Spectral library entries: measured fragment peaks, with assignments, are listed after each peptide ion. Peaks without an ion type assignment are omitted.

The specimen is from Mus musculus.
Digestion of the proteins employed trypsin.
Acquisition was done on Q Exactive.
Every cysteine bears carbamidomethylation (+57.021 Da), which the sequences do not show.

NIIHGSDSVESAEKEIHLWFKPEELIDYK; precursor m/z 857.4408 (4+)
1467.759 (15%) "y_11"
1322.600 (26%) "b_13-NH3"
1281.672 (14%) "y_10"
1135.597 (15%) "y_18-H2O++"
1134.610 (16%) "y_9"
1067.203 (6%) "y_27+++"
1052.508 (11%) "b_10"
1029.509 (16%) "y_26+++"
1006.512 (78%) "y_8"
984.161 (24%) "y_25+++ 13C"
983.828 (11%) "y_25+++"
980.501 (24%) "b_18++"
924.450 (12%) "b_17++ 13C"
923.949 (6%) "b_17++"
909.452 (6%) "y_7"
905.444 (12%) "b_9-H2O"
824.392 (16%) "b_8"
806.372 (11%) "b_8-H2O"
798.892 (6%) "b_15++"
697.341 (22%) "int(PEELID)"
651.366 (5%) "y_5"
616.300 (11%) "b_17+++"
538.291 (6%) "y_4"
478.278 (19%) "b_4"
469.229 (16%) "int(PEEL)"
425.202 (27%) "y_3"
356.146 (15%) "int(PEE)"
341.218 (24%) "b_3"
310.176 (100%) "y_2"
292.166 (6%) "y_2-H2O"
276.171 (6%) "int(FK)"
251.151 (29%) "int(IH)"
Chance of being right: 99%

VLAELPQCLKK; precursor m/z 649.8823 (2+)
886.518 (11%) "y_7"
773.437 (65%) "y_6"
543.805 (9%) "y_9++"
314.171 (25%) "int(LAE)"
284.197 (11%) "b_3"
213.160 (50%) "b_2"
185.165 (100%) "a_2"
147.113 (31%) "y_1"
130.087 (13%) "y_1-NH3"
129.103 (83%) "y_1-H2O"
101.072 (9%) "immonium Q"
Chance of being right: 99%